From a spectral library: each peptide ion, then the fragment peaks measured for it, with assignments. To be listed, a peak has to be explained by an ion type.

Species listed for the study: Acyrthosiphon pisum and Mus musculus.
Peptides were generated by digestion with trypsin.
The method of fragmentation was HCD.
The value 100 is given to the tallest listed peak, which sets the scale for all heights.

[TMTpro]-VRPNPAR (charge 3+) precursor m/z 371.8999
(112.09,20) imm. R-17
(158.09,17) y1-17
(172.11,5) y3^2
(175.12,100) y1
(246.16,7) y2
(277.66,7) y5^2
(280.70,8) b2^2
(305.21,27) tag ion
(326.18,20) y3-17
(343.21,37) y3
(376.29,7) a1
(386.24,32) b4^2
(404.28,18) b1
(440.23,9) y4-17
(457.25,10) y4
(470.29,8) b6^2
(537.28,8) y5-17
(543.36,26) b2-17
(554.30,81) y5
(693.38,32) y6-17
(754.45,8) b4-17
How sure: firm

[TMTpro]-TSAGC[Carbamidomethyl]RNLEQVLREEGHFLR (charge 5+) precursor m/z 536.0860
(110.07,100) imm. H
(120.08,37) imm. F
(159.08,9) SA internal
(175.12,42) y1
(286.67,14) y4^2
(288.20,25) y2
(305.21,12) tag ion
(315.18,9) y5^2
(406.26,16) b1
(435.27,71) y3
(469.25,8) b6^2
(475.28,18) b2-18
(493.29,27) b2
(522.27,6) y8^2
(526.27,41) b7^2
(532.68,8) parent-17^5
(532.88,8) parent-17^5 iso1
(533.08,6) parent-17^5 iso2
(564.33,6) b3
(572.33,6) y4
(578.82,22) y9^2
(582.81,24) b8^2
(628.35,25) y10^2
(647.33,32) b9^2
(683.36,27) b15^3
(683.87,14) y11-17^2
(686.02,6) y16^3
(692.38,36) y11^2
(702.36,53) b16^3
(705.03,34) y17^3
(711.36,17) b10^2
(728.71,22) y18^3
(748.05,8) b17^3
(748.39,12) y12-17^2
(756.90,17) y12^2
(757.72,45) y19^3
(870.47,6) y14^2
(887.44,10) y7
How sure: firm

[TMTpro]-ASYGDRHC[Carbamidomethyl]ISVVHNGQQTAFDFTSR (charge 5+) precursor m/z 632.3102
(110.07,47) imm. H
(120.08,100) imm. F
(136.08,16) imm. Y
(158.09,5) y1-17
(175.12,22) y1
(235.11,10) FD-28 internal
(245.12,5) y2-17
(252.11,6) HN internal
(262.15,9) y2
(263.10,10) FD internal
(305.21,6) tag ion
(363.20,20) y3
(376.25,5) b1
(417.87,8) b8^3
(463.28,8) b2
(477.75,7) b6^2
(484.57,10) b10^3
(510.27,63) y4
(546.28,13) b7^2
(596.30,10) b13^3
(625.29,63) y5
(634.32,17) b14^3
(653.33,27) b15^3
(682.84,9) b9^2
(696.01,42) b16^3
(717.35,7) b10-18^2
(726.36,19) b10^2
(738.70,19) b17^3
(772.36,73) y6
(775.89,30) b11^2
(798.40,7) b5
(825.42,51) b12^2
(843.40,25) y7
(893.95,11) b13^2
(944.45,8) y8
How sure: firm

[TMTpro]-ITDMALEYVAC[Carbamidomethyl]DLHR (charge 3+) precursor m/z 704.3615
(110.07,15) imm. H
(136.08,39) imm. Y
(157.13,3) AL-28 internal
(158.09,2) y1-17
(175.12,22) y1
(185.13,2) AL internal
(215.14,5) LE-28 internal
(235.14,5) YV-28 internal
(243.13,8) LE internal
(263.14,9) YV internal
(265.12,4) EY-28 internal
(293.11,3) EY internal
(295.15,3) y2-17
(305.21,4) tag ion
(312.18,6) y2
(386.18,3) y6^2
(390.30,3) a1
(418.30,11) b1
(425.26,16) y3
(519.35,3) b2
(540.29,8) y4
(634.37,64) b3
(700.32,21) y5
(737.42,4) a4
(754.33,4) y6-17
(765.41,50) b4
(771.36,63) y6
(808.45,5) a5
(836.45,100) b5
(853.40,3) y7-17
(870.43,35) y7
(949.54,17) b6
(1016.46,3) y8-17
(1033.49,36) y8
(1078.58,25) b7
(1144.52,6) y9-18
(1162.53,23) y9
(1241.64,3) b8
(1275.62,8) y10
(1346.65,3) y11
How sure: firm